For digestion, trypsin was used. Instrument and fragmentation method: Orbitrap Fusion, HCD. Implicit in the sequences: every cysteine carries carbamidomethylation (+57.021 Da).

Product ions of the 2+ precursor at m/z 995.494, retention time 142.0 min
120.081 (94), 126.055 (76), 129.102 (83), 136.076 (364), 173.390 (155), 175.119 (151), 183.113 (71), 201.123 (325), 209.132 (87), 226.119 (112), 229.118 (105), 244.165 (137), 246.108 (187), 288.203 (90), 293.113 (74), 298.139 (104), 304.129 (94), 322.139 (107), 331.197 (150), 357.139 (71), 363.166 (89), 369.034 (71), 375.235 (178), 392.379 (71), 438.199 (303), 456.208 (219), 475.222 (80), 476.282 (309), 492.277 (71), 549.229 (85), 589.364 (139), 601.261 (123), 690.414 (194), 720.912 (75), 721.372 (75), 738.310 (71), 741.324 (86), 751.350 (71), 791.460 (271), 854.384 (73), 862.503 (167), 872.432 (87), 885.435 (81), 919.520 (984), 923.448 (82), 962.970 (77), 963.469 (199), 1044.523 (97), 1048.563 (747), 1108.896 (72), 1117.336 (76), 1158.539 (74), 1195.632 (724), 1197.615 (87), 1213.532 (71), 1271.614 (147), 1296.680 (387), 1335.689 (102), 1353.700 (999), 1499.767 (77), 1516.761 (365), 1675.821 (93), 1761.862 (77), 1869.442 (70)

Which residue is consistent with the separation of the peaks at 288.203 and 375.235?
Delta = 87.032; match: serine (S) (residue mass 87.032).

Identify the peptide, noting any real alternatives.
EVSGTYGTFEGATTLTSLR (prob. 0.99)

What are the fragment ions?
120.081: imm. F; 136.076: imm. Y; 175.119: y1; 201.123: a2; 229.118: b2; 246.108: internal-SGT; 288.203: y2; 298.139: b3-H2O; 304.129: internal-GTY-H2O; 322.139: internal-GTY; 375.235: y3; 456.208: b5-H2O; 476.282: y4; 589.364: y5; 690.414: y6; 791.460: y7; 862.503: y8; 872.432: y17-H2O(2+); 919.520: y9; 1048.563: y10; 1195.632: y11; 1296.680: y12; 1335.689: y13-H2O; 1353.700: y13; 1516.761: y14; 1761.862: y17